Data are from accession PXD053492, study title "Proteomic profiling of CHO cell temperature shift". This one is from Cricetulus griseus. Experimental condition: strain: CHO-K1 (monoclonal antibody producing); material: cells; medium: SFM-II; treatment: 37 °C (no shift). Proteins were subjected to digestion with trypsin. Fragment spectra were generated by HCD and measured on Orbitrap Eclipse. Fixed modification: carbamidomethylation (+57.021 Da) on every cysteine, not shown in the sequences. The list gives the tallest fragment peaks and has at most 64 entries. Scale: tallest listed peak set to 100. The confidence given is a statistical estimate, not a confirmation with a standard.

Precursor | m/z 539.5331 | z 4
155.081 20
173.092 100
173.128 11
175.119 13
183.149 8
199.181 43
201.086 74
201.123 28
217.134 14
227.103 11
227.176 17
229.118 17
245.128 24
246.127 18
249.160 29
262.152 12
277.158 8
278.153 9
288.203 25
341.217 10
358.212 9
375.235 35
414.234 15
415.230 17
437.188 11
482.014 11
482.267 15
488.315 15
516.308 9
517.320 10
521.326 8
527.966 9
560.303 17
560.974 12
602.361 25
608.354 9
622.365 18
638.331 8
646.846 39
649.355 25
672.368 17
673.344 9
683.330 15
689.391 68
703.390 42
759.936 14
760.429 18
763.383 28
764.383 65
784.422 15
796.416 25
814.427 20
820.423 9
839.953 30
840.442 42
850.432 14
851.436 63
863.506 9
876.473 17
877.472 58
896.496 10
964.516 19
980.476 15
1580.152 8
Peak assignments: 521.326 [y4], 622.365 [y5], 863.506 [y8], 646.846 [y12(2+)], 703.390 [y13(2+)], 759.936 [y14(2+)], 839.953 [y15(2+)], 560.303 [y15(3+)], 896.496 [y16(2+)], 201.086 [b2], 217.134 [y3-NH3(2+)], 638.331 [y12-NH3(2+)], 173.092 [a2], 414.234 [internal-IGDK], 437.188 [internal-YLC]
Potential peptides:
1. AEYLCLIGDKEGALTAFRK 99%
Modified residues: only the fixed ones | Error: -5.1 ppm | Matched intensity: 28% | Bond coverage: 9 of 18 | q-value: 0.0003 | Species: Cricetulus griseus